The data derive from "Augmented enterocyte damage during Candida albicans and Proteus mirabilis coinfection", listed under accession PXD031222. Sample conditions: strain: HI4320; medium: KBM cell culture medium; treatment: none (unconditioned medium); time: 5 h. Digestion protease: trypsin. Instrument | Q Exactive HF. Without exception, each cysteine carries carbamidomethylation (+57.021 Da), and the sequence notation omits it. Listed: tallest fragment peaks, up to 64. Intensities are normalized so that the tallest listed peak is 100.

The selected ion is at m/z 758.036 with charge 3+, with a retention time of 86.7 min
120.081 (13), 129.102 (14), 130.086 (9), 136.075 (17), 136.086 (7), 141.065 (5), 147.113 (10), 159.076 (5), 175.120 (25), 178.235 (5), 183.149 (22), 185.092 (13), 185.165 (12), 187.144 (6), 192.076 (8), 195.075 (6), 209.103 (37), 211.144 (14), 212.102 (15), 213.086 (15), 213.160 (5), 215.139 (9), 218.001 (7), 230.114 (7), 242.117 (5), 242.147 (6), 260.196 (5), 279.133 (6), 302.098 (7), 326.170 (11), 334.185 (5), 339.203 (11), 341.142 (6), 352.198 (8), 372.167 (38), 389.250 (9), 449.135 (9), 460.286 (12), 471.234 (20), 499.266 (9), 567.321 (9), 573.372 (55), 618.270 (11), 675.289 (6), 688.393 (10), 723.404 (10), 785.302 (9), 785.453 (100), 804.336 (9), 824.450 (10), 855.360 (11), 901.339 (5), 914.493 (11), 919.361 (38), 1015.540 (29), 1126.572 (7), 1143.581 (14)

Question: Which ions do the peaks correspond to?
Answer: 175.120 -> y1, 389.250 -> y3, 460.286 -> y4, 573.372 -> y5, 688.393 -> y6, 785.453 -> y7, 914.493 -> y8, 1015.540 -> y9, 209.103 -> b2, 372.167 -> b3, 471.234 -> b4, 618.270 -> b5, 675.289 -> b6, 804.336 -> b7, 919.361 -> b8, 499.266 -> y9-H2O(2+), 1126.572 -> y10-NH3, 855.360 -> b8-CH4SO, 901.339 -> b8-H2O, 183.149 -> int PL-CO, 185.092 -> int DP-CO, 187.144 -> int TI-CO, 211.144 -> int PL, 212.102 -> int QT-H2O, 213.086 -> int DP, 215.139 -> int TI, 230.114 -> int QT, 242.147 -> int LQ, 302.098 -> int GED, 326.170 -> int DPL, 339.203 -> int PLQ, 449.135 -> int M[Oxidation]GED, 136.075 -> imm Y

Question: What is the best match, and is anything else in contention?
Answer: AHYVM[Oxidation]GEDPLQTEPDLATIR (0.99)

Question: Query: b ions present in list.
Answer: b2, b3, b4, b5, b6, b7 and b8.

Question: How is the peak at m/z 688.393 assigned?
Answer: m/z 688.393 represents y6, namely the last 6 residues (DLATIR), charge 1+.

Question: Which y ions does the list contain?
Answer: y1, y3, y4, y5, y6, y7, y8 and y9.

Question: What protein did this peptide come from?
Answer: Formate dehydrogenase subunit alpha (AM402_20170, A0AAJ0SPV5, Proteus mirabilis), residues 397 to 416; the same sequence is also encoded elsewhere (other genes: 3).